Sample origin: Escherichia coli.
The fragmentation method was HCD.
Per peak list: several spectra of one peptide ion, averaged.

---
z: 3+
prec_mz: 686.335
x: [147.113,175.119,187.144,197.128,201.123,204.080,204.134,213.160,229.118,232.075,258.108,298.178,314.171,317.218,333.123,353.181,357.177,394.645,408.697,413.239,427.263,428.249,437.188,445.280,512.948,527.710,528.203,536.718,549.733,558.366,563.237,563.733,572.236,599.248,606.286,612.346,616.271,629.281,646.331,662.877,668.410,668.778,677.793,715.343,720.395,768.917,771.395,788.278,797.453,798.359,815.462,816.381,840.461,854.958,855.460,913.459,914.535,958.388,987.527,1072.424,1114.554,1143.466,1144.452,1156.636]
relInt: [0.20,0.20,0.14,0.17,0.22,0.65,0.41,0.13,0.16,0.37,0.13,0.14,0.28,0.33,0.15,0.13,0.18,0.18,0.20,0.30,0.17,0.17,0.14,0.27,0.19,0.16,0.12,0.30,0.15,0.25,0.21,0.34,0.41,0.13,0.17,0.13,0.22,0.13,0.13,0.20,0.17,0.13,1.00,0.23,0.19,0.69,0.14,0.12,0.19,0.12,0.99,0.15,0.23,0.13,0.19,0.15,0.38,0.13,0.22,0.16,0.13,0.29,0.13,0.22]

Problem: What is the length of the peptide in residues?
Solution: 19 residues long.

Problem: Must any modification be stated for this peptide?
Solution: Yes, record carbamidomethylation on C1 and carbamidomethylation on C7.

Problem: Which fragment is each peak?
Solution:
| m/z | ion |
|---|---|
| 147.113 | y1 |
| 201.123 | internal VE-CO |
| 204.080 | a2 |
| 204.134 | y2 |
| 229.118 | internal VE |
| 232.075 | b2 |
| 258.108 | internal EQ |
| 317.218 | y3 |
| 333.123 | b3 |
| 357.177 | internal VEQ |
| 394.645 | b7++ |
| 427.263 | y4-H2O |
| 428.249 | y4-NH3 |
| 445.280 | y4 |
| 527.710 | b10-H2O++ |
| 528.203 | b10-NH3++ |
| 536.718 | b10++ |
| 558.366 | y5 |
| 563.237 | b11-H2O++ |
| 572.236 | b11++ |
| 788.278 | b7 |
| 797.453 | y7-H2O |
| 798.359 | b15-NH3++ |
| 815.462 | y7 |
| 913.459 | y17++ |
| 914.535 | y8 |
| 958.388 | b9 |
| 1072.424 | b10 |
| 1143.466 | b11 |
| 1144.452 | b11 13C |
| 1156.636 | y11 |

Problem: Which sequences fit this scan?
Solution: C(+57.02)ATSAHC(+57.02)IGNAVEQIQLGK
Est. probability: 0.99
Lower-ranked matches: -

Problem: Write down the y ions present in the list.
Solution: y1, y2, y3, y4, y5, y7, y8, y11 and y17.